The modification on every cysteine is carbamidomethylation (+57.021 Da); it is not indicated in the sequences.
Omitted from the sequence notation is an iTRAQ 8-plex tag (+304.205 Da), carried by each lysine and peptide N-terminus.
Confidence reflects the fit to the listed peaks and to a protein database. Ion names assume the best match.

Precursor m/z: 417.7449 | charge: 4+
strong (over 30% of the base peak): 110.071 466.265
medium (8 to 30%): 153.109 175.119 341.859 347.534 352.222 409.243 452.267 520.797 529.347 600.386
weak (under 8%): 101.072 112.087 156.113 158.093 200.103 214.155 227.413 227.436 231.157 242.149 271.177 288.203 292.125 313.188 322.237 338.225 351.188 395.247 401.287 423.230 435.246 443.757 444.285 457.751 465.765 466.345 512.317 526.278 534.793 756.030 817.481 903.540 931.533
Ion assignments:
175.12  y1 +R
288.20  y2 +L
401.29  y3 +L
529.35  y4 +Q
600.39  y5 +A
231.16  b1++ +R
352.22  b3++ +LE
817.48  b4 +N
409.24  b4++
931.53  b5 +N
466.27  b5++
534.79  b6++ +H
423.23  b8+++ +AQ
158.09  y1-NH3
271.18  y2-NH3
512.32  y4-NH3
457.75  b5-NH3++
526.28  b6-NH3++
200.10  internal AQ
214.16  internal QL-CO
242.15  internal QL
313.19  internal AQL
101.07  immonium Q
110.07  immonium H
112.09  immonium R-NH3
Match: RLENNHAQLLR, probability 99%
Molecular formula: C64[13C]7H122N25[15N]O20
Theoretical neutral mass: 1666.9534 Da
Error: -1.7 ppm
Share of listed intensity explained: 71%
Cleavages seen: 9 of 10
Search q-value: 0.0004
Order not fixed by the main ion series: L2-E3

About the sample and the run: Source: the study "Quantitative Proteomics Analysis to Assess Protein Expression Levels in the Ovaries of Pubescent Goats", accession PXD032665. Organism of origin: Capra hircus. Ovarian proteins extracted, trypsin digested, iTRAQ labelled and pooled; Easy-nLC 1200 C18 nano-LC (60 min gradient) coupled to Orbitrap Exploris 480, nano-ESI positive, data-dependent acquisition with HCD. Recorded for this sample: strain: Anhui white goat; material: ovary; itraq mix: prepubertal and pubertal ovaries. The enzyme used for digestion was trypsin.